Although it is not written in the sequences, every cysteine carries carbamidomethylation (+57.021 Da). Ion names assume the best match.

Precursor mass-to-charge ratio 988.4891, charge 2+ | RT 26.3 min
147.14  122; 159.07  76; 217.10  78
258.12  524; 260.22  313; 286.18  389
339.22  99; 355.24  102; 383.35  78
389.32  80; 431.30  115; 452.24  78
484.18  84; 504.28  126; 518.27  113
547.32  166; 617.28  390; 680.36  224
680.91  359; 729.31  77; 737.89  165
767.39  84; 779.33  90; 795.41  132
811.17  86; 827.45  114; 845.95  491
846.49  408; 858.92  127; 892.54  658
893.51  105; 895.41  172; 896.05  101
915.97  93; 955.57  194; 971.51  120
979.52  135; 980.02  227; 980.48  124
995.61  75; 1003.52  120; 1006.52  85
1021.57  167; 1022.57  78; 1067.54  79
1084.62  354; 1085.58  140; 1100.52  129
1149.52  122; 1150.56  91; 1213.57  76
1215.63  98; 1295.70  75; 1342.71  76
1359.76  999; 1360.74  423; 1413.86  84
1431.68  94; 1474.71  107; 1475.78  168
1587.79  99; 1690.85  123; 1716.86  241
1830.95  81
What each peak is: 1359.76 (y11), 892.54 (y7), 258.12 (a2), 845.95 (y14++), 1360.74 (y11 13C), 617.28 (b5), 286.18 (b2), 1084.62 (b9), 260.22 (y2), 1716.86 (b14), 680.36 (y11++), 955.57 (b8), 895.41 (y15++), 1021.57 (y8), 737.89 (y12++), 1085.58 (b9 13C), 979.52 (parent-H2O++), 795.41 (y6), 858.92 (b14++), 1690.85 (y14), 1149.52 (y9), 147.14 (y1), 1003.52 (y8-H2O), 827.45 (b7), 518.27 (y4), 1474.71 (y12), 893.51 (y7 13C), 355.24 (b3-H2O), 1587.79 (b13), 1150.56 (y9 13C), 484.18 (b4-H2O), 389.32 (y3), 1067.54 (b9-NH3), 1022.57 (y8 13C), 1342.71 (y11-NH3), 1295.70 (b11)
Best hit: WVSEDPLKEPNYEEIK, probability 0.99
Modified residues: none
Molecular formula: C90H134N20O30
Theoretical neutral mass: 1974.9575 Da
Precursor error: +3.1 ppm
Neutral mass: 1974.964 Da
Residues the ladder does not order: S3-E4, P6-L7

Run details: The sample was taken from Nitrosopumilus maritimus SCM1. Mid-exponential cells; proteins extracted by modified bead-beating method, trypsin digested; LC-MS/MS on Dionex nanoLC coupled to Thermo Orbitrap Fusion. The sample: strain: SCM1; material: whole cells; medium: trace metal clean medium with 1 mM ammonia. Enzyme: trypsin. Source instrument: Orbitrap Fusion. Low-resolution MS/MS; allow 0.5 m/z on fragment masses.